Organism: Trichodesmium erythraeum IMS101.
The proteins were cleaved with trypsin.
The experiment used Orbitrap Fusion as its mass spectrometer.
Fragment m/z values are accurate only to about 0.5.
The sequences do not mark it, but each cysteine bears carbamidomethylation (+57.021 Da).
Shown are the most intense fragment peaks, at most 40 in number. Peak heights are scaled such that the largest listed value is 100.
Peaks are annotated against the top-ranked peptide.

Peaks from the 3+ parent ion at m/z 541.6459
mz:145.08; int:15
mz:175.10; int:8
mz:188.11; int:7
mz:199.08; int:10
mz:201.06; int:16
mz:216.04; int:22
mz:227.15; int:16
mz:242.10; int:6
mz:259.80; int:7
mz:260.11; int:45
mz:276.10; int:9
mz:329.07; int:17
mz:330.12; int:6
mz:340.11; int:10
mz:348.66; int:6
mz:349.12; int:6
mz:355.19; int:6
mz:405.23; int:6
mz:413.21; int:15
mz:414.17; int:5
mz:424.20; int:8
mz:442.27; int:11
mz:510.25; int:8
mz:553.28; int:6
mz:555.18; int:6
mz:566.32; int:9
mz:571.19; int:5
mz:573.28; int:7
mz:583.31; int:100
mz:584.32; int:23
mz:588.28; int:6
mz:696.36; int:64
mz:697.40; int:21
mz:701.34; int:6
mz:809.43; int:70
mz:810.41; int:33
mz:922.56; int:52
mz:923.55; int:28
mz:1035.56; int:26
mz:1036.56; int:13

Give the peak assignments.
{"y1 +R": 175.10, "y2 +T": 276.10, "y3 +H": 413.21, "y5 +GI": 583.31, "y6 +L": 696.36, "y6++": 348.66, "y7 +L": 809.43, "y7++": 405.23, "y8 +L": 922.56, "y9 +L": 1035.56, "b2 +SG": 145.08, "b3 +D": 260.11, "b6 +LSQ": 588.28, "b7 +L": 701.34, "y5-NH3": 566.32, "y10-H2O++": 573.28, "b3-H2O": 242.10, "b4-H2O": 355.19, "b5-H2O": 442.27, "b6-NH3": 571.19, "y3 13C": 414.17, "y5 13C": 584.32, "y6 13C": 697.40, "y7 13C": 810.41, "y8 13C": 923.55, "y9 13C": 1036.56}

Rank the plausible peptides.
SGDLSQLLLLGIHTR
How sure: 99%
Next best: nothing close